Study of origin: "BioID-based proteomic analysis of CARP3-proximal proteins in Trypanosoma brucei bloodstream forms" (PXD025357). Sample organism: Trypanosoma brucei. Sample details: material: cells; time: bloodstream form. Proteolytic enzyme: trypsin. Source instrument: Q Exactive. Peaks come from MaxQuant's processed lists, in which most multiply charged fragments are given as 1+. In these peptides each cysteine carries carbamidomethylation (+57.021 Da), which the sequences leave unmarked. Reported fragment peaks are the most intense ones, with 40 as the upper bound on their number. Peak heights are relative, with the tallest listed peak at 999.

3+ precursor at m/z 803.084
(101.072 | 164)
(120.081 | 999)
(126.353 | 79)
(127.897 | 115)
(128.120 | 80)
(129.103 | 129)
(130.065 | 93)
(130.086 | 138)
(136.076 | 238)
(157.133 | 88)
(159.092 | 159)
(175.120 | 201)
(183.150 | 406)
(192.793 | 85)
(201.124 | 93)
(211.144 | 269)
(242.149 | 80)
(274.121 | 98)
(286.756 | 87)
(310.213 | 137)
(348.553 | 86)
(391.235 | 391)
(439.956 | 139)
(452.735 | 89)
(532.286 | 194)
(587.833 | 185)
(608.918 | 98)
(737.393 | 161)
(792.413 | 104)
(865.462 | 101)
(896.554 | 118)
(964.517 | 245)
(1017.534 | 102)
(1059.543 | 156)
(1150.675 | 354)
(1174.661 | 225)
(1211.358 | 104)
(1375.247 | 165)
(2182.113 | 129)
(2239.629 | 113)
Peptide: LCLESFDPLGTPLVQGAAFPFK (probable, 90%)
PTMs: only the fixed ones
Chemical formula: C113H171N25O31S
Calculated monoisotopic mass: 2406.2294 Da
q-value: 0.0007
Protein's organism: Trypanosoma brucei
Order not shown by the fragments: L1-C2, L3-T11, P12-L13, G16-F19, P20-K22
Assignments: y3+ (391.235), y7+ (737.393), y8+ (865.462), y9+ (964.517), y11+ (1174.661), y11++ (587.833), b2+ (274.121), y1-H2O+ (129.103), y1-NH3+ (130.086), internal-PLV (310.213), immonium Q (101.072), immonium F (120.081)